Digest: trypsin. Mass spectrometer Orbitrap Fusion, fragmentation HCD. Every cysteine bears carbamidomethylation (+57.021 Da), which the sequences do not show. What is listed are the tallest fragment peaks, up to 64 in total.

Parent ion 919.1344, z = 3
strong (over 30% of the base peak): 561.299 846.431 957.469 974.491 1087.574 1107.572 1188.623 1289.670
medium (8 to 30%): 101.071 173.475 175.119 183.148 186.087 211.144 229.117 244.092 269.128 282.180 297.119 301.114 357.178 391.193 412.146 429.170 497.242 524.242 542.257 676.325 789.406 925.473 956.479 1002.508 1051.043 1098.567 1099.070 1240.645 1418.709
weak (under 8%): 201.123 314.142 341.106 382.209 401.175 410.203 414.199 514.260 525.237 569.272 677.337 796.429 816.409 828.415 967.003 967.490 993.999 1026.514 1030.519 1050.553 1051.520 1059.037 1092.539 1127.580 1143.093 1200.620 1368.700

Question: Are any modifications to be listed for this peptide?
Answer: Yes, report a diglycine remnant of ubiquitin on K13.

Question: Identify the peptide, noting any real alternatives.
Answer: LDQGGAPLAGTNK(+114.04)ETTIQGLDGLSER (confidence 0.99)

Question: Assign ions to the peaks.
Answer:
mz,ion
101.071,immonium Q
175.119,y1
183.148,internal PL-28
186.087,internal QG
201.123,a2
211.144,internal PL
229.117,b2
244.092,internal DQ
282.180,internal APL
301.114,internal DQG
357.178,b3
391.193,y3
414.199,b4
514.260,a6
524.242,b6-18
525.237,b6-17
542.257,b6
561.299,y5
676.325,y6
789.406,y7
828.415,y8-18
846.431,y8
956.479,y9-18
957.469,y9-17
974.491,y9
993.999,y18-17(2+)
1002.508,y18(2+)
1059.037,y19(2+)
1087.574,y10
1098.567,y20-18(2+)
1099.070,y20-17(2+)
1107.572,y20(2+)
1143.093,y21(2+)
1188.623,y11
1289.670,y12
1418.709,y13

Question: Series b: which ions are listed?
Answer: b2, b3, b4 and b6.